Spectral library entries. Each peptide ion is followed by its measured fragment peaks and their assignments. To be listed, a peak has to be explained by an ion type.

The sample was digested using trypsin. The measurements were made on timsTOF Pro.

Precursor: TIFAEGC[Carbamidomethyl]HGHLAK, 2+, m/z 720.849
215.139 ... 21% "b2"
331.229 ... 22% "y3"
332.194 ... 20% "internal IFA"
433.233 ... 75% "b4"
468.282 ... 36% "y4"
504.734 ... 60% "y9++"
505.234 ... 66% "y9++ isotope"
525.310 ... 51% "y5"
612.275 ... 20% "b11++"
613.781 ... 100% "y11++"
647.805 ... 51% "b12++"
661.823 ... 19% "y12-NH3++"
662.363 ... 62% "y6"
670.329 ... 21% "y12++"
711.839 ... 25% "p-H2O++"
712.347 ... 81% "p-NH3++"
879.413 ... 59% "y8"
1008.457 ... 47% "y9"
1079.495 ... 41% "y10"
1080.495 ... 51% "y10 isotope"
1110.452 ... 35% "b10"
1226.561 ... 65% "y11"
1294.581 ... 23% "b12"
ID confidence: 99%

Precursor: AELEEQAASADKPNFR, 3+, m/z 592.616
258.627 ... 9% "y4-NH3++"
322.184 ... 8% "y2"
345.139 ... 9% "internal ASAD"
372.175 ... 12% "internal ELE"
419.200 ... 10% "y3-NH3"
467.734 ... 11% "y8++"
468.239 ... 13% "y8++ isotope"
503.259 ... 10% "y9++"
516.252 ... 18% "y4-NH3"
529.768 ... 8% "y10-H2O++"
533.277 ... 77% "y4"
538.770 ... 13% "y10++"
594.290 ... 78% "y11-NH3++"
658.314 ... 21% "y12-H2O++"
661.371 ... 100% "y5"
667.324 ... 40% "y12++"
722.838 ... 17% "y13-H2O++"
731.847 ... 18% "y13++"
776.398 ... 45% "y6"
788.378 ... 8% "y14++"
847.433 ... 27% "y7"
934.464 ... 65% "y8"
987.496 ... 8% "y9-H2O"
988.466 ... 7% "y9-NH3"
1005.502 ... 42% "y9"
1076.536 ... 42% "y10"
ID confidence: 99%